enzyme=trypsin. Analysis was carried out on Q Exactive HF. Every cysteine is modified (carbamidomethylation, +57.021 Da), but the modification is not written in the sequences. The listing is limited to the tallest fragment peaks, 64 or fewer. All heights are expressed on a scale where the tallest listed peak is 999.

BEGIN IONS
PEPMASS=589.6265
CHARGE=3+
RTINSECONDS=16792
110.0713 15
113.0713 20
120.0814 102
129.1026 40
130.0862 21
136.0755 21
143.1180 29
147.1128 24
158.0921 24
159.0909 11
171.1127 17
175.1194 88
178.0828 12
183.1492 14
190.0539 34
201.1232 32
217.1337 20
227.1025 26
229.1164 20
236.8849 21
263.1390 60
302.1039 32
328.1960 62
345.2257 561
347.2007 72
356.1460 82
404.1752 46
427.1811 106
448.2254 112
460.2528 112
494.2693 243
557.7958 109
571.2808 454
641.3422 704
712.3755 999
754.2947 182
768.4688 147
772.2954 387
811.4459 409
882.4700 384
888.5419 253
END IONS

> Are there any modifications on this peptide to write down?
Nope.

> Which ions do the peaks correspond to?
120.0814  imm. F
143.1180  internal AV-CO
158.0921  y1-NH3
171.1127  internal AV
175.1194  y1
227.1025  internal PE
347.2007  y3
356.1460  internal PEE
427.1811  internal PEEA
494.2693  y4
641.3422  y5
712.3755  y6
754.2947  b7-H2O
772.2954  b7
811.4459  y7
882.4700  y8

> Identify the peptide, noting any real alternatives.
ETDPEEALAVAFFATR
Match probability: 0.99

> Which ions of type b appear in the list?
b7.

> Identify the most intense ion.
m/z 712.3755 is assigned as y6, that is, the last 6 residues (AFFATR), charge 1+.

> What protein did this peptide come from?
WD domain, G-beta repeat-containing protein (BN1205_094390, B6KA99, Toxoplasma gondii), residues 512 to 527.

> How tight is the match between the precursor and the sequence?
Calculated m/z 589.6247 implies an error of +3.0 ppm.